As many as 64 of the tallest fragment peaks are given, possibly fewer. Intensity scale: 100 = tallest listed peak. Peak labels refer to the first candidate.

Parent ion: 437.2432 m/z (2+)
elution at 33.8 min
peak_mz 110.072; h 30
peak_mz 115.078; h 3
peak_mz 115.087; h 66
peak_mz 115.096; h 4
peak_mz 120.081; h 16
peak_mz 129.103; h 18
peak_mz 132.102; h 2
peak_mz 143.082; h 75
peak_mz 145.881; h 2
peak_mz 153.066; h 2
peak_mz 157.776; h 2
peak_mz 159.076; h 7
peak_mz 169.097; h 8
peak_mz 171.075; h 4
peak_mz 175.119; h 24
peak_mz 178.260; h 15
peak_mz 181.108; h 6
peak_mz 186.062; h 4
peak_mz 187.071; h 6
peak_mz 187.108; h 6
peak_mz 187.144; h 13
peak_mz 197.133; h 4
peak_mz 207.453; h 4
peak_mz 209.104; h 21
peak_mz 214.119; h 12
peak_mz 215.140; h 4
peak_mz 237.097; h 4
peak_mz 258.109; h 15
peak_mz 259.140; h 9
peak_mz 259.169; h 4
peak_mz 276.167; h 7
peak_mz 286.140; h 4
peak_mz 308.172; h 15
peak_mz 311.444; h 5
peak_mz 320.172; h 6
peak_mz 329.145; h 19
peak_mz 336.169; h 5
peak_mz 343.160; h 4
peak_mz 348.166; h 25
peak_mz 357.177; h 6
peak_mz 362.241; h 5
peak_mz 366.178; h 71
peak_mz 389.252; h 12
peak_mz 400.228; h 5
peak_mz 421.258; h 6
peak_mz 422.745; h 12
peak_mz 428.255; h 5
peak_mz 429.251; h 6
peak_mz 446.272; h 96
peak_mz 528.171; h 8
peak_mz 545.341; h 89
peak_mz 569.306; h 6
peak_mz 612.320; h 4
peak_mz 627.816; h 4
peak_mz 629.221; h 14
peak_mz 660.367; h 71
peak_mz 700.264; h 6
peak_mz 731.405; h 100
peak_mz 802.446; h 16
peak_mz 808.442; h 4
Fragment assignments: 175.12 = y1 +R, 276.17 = y2 +T, 389.25 = y3 +L, 446.27 = y4 +G, 545.34 = y5 +V, 660.37 = y6 +D, 731.41 = y7 +A, 802.45 = y8 +A, 143.08 = b2 +AA, 214.12 = b3 +A, 329.15 = b4 +D, 259.14 = y2-NH3, 115.09 = a2, 159.08 = int. AD-CO, 187.07 = int. AD, 187.14 = int. LT-CO, 215.14 = int. LT, 258.11 = int. AAD, 286.14 = int. ADV, 343.16 = int. ADVG, 357.18 = int. AADV
Peptide call: AAADVGLTR
Est. probability: 99%
Theoretical neutral mass: 872.4716 Da; Precursor mass error: +0.3 ppm; Share of listed intensity explained: 64%; Cleavages seen: 8 of 8; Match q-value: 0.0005; Protein: Chromosome transmission fidelity protein 18 homolog (CHTF18, Q8WVB6); Residues: 150-158; Species: Homo sapiens; Measured neutral mass: 872.472 Da; Residues whose order the peaks leave open: none

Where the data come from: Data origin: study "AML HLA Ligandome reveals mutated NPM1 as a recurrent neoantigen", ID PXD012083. The sample was prepared from Homo sapiens. Conditions of this sample: clinical group: acute myeloid leukemia; extract: HLA-bound peptides (immunoprecipitation). Enzyme field: none; sample not digested. Fragment ions were generated by HCD.